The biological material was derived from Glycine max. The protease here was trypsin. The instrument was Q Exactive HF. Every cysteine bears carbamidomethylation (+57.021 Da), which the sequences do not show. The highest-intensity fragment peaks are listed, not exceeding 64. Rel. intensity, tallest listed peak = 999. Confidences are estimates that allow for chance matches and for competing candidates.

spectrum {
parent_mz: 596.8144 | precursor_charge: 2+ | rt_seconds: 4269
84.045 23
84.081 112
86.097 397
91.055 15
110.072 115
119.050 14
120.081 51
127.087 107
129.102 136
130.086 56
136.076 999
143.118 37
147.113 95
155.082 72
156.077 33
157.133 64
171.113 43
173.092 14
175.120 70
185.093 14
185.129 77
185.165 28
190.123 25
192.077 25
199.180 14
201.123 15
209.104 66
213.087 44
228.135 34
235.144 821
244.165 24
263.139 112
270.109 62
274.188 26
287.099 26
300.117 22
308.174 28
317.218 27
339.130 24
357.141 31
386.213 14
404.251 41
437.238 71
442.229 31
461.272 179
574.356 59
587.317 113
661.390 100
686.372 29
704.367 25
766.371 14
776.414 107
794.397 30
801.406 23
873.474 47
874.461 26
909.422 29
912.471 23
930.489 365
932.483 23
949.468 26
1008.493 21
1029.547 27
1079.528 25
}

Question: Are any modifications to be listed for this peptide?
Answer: No, nothing to report.

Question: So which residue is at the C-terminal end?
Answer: Lysine, symbol K.

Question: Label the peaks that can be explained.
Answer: 147.113 (y1 +K); 317.218 (y3 +GI); 404.251 (y4 +S); 461.272 (y5 +G); 574.356 (y6 +I); 661.390 (y7 +S); 776.414 (y8 +D); 873.474 (y9 +P); 437.238 (y9 2+); 930.489 (y10 +G); 263.139 (b2 +YV); 129.102 (y1-H2O); 130.086 (y1-NH3); 912.471 (y10-H2O); 235.144 (a2); 127.087 (int. GP-CO); 143.118 (int. IG-CO); 155.082 (int. GP); 171.113 (int. IG); 185.093 (int. PD-CO); 201.123 (int. SI); 213.087 (int. PD); 270.109 (int. GPD); 300.117 (int. PDS); 357.141 (int. GPDS); 84.081 (immonium K-NH3); 86.097 (immonium L/I); 136.076 (immonium Y)

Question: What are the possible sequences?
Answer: YVGPDSIGSGIK (99%)